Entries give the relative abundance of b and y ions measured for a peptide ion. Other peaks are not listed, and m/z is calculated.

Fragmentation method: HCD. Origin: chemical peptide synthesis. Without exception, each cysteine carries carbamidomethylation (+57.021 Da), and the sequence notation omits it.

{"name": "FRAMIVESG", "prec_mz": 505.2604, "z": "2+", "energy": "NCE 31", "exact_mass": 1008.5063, "mz_values": [163.071, 292.114, 304.177, 310.173, 359.707, 391.182, 424.228, 467.744, 506.254, 619.338, 718.407, 847.449], "intensity_values": [820, 50, 20, 10, 30, 10, 20, 10, 130, 670, 760, 1000], "ion": ["y2", "y3", "b2", "b5²⁺", "b6²⁺", "y4", "b7²⁺", "b8²⁺", "b4", "b5", "b6", "b7"]}

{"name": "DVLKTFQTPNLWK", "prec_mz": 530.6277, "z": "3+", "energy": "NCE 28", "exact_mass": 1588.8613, "mz_values": [147.113, 215.103, 328.187, 329.190, 333.192, 379.713, 416.732, 446.276, 456.282, 467.256, 557.329, 560.319, 631.848, 657.372, 688.390, 704.398, 737.924, 758.420, 832.456, 886.478, 933.504, 1033.547, 1134.594], "intensity_values": [90, 390, 50, 310, 90, 50, 50, 50, 10, 50, 30, 50, 190, 710, 1000, 70, 10, 250, 120, 30, 30, 20, 100], "ion": ["y1", "b2", "b3", "y5²⁺", "y2", "y6²⁺", "b7²⁺", "y3", "b4", "b8²⁺", "b5", "y4", "y10²⁺", "y5", "y11²⁺", "b6", "y12²⁺", "y6", "b7", "y7", "b8", "y8", "y9"]}

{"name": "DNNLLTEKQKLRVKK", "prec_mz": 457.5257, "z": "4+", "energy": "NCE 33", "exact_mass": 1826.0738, "mz_values": [147.113, 230.077, 275.208, 322.234, 343.241, 344.120, 374.276, 386.282, 419.938, 450.311, 457.204, 457.633, 495.328, 514.359, 530.377, 533.342, 560.997, 571.356, 578.880, 629.404, 643.461, 685.946, 742.488, 771.556, 799.509, 899.615, 1027.710], "intensity_values": [290, 440, 50, 40, 40, 100, 20, 40, 600, 130, 30, 580, 220, 300, 70, 80, 30, 20, 260, 1000, 120, 730, 80, 110, 20, 90, 20], "ion": ["y1", "b2", "y2", "y5²⁺", "y8³⁺", "b3", "y3", "y6²⁺", "y10³⁺", "y7²⁺", "b4", "y11³⁺", "y12³⁺", "y8²⁺", "y4", "y13³⁺", "b14³⁺", "y14³⁺", "y9²⁺", "y10²⁺", "y5", "y11²⁺", "y12²⁺", "y6", "y13²⁺", "y7", "y8"]}

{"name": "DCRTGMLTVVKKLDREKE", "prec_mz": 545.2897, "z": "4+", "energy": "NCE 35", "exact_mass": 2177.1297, "mz_values": [148.060, 267.110, 276.155, 295.621, 361.141, 382.228, 405.198, 415.250, 417.683, 448.933, 459.256, 468.207, 486.628, 523.304, 561.299, 572.838, 590.235, 622.372, 635.031, 672.896, 676.326, 677.699, 688.375, 721.276, 729.438, 789.410, 823.469, 834.360, 917.505, 935.407, 1045.600, 1144.668], "intensity_values": [450, 20, 80, 40, 70, 70, 30, 60, 50, 120, 110, 100, 70, 420, 120, 580, 370, 500, 50, 1000, 130, 50, 60, 690, 340, 250, 40, 150, 330, 70, 130, 50], "ion": ["y1", "b4²⁺", "y2", "b5²⁺", "b6²⁺", "y9³⁺", "y3", "y10³⁺", "b7²⁺", "y11³⁺", "y7²⁺", "b8²⁺", "y12³⁺", "y8²⁺", "y4", "y9²⁺", "b5", "y10²⁺", "y16³⁺", "y11²⁺", "y5", "b17³⁺", "y17³⁺", "b6", "y12²⁺", "y6", "y14²⁺", "b7", "y7", "b8", "y8", "y9"]}